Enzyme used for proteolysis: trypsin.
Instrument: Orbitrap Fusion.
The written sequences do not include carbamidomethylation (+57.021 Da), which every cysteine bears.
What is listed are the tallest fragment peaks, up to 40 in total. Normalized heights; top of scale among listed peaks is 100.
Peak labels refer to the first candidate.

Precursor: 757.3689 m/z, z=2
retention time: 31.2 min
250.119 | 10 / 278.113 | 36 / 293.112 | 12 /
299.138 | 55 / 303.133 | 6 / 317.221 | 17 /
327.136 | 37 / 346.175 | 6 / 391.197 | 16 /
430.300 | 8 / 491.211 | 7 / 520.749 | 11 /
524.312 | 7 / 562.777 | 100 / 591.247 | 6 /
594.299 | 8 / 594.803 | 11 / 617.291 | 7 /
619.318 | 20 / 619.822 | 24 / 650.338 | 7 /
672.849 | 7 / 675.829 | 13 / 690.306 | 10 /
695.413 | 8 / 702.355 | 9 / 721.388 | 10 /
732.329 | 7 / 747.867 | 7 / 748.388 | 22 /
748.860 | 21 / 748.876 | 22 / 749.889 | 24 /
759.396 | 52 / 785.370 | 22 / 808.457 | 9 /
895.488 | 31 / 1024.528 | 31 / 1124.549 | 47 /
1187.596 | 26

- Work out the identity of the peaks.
  y3 317.221, y4 430.300, y7 808.457, y8 895.488, y9 1024.528, y10 1187.596, y10^2+ 594.299, y11^2+ 675.829, b2 327.136, a2 299.138, p-NH3^2+ 748.860, y10^2+ isotope 594.803

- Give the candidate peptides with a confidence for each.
  YYYESNTYLLGK
Est. probability: 0.90
Looks chimeric with: NYLPELHAIECR [z=2] - b2 278.113, b3 391.197, b5 617.291, y6 785.370, y9 1124.549